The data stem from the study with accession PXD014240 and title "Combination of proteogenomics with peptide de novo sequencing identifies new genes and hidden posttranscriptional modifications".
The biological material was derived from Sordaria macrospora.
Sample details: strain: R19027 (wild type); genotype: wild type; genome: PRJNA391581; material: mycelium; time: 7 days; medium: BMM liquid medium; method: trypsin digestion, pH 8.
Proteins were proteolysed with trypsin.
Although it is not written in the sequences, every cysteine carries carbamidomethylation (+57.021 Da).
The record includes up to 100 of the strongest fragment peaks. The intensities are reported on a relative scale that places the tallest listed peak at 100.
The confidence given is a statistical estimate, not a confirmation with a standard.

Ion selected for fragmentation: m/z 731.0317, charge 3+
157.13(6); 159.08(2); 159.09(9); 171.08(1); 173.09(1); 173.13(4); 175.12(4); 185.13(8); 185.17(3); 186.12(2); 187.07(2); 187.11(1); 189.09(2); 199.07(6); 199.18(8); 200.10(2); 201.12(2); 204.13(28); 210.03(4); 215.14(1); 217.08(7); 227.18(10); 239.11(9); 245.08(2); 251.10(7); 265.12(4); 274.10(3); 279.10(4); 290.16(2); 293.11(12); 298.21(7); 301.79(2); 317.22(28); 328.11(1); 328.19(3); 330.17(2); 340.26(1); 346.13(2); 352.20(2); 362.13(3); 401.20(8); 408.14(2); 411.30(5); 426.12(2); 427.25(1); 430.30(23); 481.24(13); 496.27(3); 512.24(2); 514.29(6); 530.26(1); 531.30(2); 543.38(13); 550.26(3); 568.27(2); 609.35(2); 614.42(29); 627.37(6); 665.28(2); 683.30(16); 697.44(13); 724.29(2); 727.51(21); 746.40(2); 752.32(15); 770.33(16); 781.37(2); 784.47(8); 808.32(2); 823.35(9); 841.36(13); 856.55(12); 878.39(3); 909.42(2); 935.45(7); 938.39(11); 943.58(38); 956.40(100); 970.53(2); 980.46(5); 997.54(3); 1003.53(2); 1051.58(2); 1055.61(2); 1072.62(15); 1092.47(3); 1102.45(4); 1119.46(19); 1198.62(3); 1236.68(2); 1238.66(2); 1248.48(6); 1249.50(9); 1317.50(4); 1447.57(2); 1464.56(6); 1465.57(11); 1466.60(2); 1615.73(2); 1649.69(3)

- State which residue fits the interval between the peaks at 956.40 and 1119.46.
  The peaks are 163.06 apart, matching tyrosine (Y) with residue mass 163.06.

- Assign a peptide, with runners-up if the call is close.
  HTIESDSADYESELAIIIGK, firm, 99%

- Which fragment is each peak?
  y2 at 204.13 | y3 at 317.22 | y4 at 430.30 | y5 at 543.38 | y6 at 614.42 | y7 at 727.51 | y8 at 856.55 | y9 at 943.58 | y10 at 1072.62 | b2 at 239.11 | b3 at 352.20 | b4 at 481.24 | b5 at 568.27 | b6 at 683.30 | b7 at 770.33 | b8 at 841.36 | b9 at 956.40 | b10 at 1119.46 | b11 at 1248.48 | b13 at 1464.56 | y2-18 at 186.12 | y2-17 at 187.11 | y10-17 at 1055.61 | y11-18^2 at 609.35 | b5-18 at 550.26 | b6-18 at 665.28 | b7-18 at 752.32 | b8-18 at 823.35 | b9-18 at 938.39 | b12-18 at 1317.50 | internal-SA at 159.08 | internal-LA at 185.13 | internal-AD at 187.07 | internal-ES-28 at 189.09 | internal-ES-18 at 199.07 | internal-II-28 at 199.18 | internal-TI at 215.14 | internal-ES at 217.08 | internal-II at 227.18 | internal-DY-28 at 251.10 | internal-YE-28 at 265.12 | internal-DSA at 274.10 | internal-DY at 279.10 | internal-YE at 293.11 | internal-LAI at 298.21 | internal-ESE-18 at 328.11 | internal-IES at 330.17 | internal-ESE at 346.13 | internal-SELA at 401.20 | internal-DYE at 408.14 | internal-LAII at 411.30 | internal-ELAI at 427.25 | b11 isotope at 1249.50 | b13 isotope at 1465.57

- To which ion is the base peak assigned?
  The ion observed at m/z 956.40 is b9. It represents the first 9 residues (HTIESDSAD), charge 1+.

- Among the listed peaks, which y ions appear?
  y2, y3, y4, y5, y6, y7, y8, y9 and y10.